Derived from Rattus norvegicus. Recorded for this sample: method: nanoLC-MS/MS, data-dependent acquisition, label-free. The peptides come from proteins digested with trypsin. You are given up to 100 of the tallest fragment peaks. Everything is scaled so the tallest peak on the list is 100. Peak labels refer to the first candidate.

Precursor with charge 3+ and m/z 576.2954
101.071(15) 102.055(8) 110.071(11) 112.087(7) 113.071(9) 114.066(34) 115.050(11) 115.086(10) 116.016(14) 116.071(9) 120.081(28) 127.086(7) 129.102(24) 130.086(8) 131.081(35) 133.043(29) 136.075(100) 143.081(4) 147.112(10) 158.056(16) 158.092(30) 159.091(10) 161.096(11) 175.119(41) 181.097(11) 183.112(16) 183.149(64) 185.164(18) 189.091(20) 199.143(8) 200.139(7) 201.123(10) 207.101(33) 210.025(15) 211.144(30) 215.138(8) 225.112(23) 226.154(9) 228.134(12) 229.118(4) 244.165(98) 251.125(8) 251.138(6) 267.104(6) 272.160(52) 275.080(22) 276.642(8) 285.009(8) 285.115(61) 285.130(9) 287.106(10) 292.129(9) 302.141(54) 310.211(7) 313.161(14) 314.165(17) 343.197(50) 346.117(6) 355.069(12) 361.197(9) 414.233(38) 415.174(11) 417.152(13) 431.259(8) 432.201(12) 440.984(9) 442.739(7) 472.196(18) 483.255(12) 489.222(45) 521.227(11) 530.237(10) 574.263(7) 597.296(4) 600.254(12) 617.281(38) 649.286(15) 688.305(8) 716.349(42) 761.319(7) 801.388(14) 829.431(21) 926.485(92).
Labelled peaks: y1 = 175.119, y3 = 432.201, y4 = 489.222, y5 = 617.281, y6 = 716.349, y7 = 829.431, y8 = 926.485, b2 = 272.160, b3 = 343.197, b4 = 414.233, b5 = 574.263, b6 = 688.305, b7 = 801.388, y1-NH3 = 158.092, y3-NH3 = 415.174, y4-NH3 = 472.196, y5-NH3 = 600.254, a1 = 131.081, a2 = 244.165, internal PIV = 310.211, internal AC[Carbamidomethyl]N = 346.117, internal AAC[Carbamidomethyl]N = 417.152, imm. Q = 101.071, imm. R-NH3 = 112.087, imm. C(cam) = 133.043
Ranked matches:
1) [Carbamidomethyl]-TIAAC[Carbamidomethyl]NLPIVQGPC[Carbamidomethyl]R: 70%
Observed mass: 1725.864 Da